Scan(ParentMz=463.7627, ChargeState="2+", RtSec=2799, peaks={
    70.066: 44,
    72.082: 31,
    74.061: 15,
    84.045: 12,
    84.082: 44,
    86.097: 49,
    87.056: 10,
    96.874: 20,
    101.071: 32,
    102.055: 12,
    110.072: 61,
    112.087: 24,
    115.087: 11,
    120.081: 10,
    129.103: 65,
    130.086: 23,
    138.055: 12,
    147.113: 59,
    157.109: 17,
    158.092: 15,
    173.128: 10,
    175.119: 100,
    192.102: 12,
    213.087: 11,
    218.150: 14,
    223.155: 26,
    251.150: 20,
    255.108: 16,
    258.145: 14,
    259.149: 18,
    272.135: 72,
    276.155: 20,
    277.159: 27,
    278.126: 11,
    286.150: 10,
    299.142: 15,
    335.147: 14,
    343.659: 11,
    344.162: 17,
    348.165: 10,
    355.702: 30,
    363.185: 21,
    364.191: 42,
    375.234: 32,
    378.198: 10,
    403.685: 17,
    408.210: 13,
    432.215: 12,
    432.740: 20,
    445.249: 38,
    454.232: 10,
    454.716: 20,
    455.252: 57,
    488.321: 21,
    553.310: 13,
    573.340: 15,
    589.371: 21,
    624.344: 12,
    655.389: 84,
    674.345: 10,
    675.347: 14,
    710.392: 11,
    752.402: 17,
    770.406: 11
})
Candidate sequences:
1. RDPALAQR, probability 0.98
Chemical formula: C38H67N15O12 | Error: +1.6 ppm | Cleavages seen: 5 of 7 | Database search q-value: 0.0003 | Precursor neutral mass: 925.511 Da
What each peak is:
y1	175.119
y6	655.389
b2	272.135
precursor-NH3^2+	455.252
imm(L/I)	86.097
imm(P)	70.066
imm(Q)	101.071
b5^2+	277.159
imm(R-NH3)	112.087
y1-H2O	157.109
b7	752.402
b2-NH3	255.108
y1-NH3	158.092
b5	553.310
b6	624.344
imm(Q-NH3)	84.045
y7	770.406
y2-NH3	286.150

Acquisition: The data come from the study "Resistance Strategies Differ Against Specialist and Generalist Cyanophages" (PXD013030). The sample: organism: Synechococcus; treatment: cyanophage infection. The proteins were cleaved with trypsin. Setup: Q Exactive, HCD.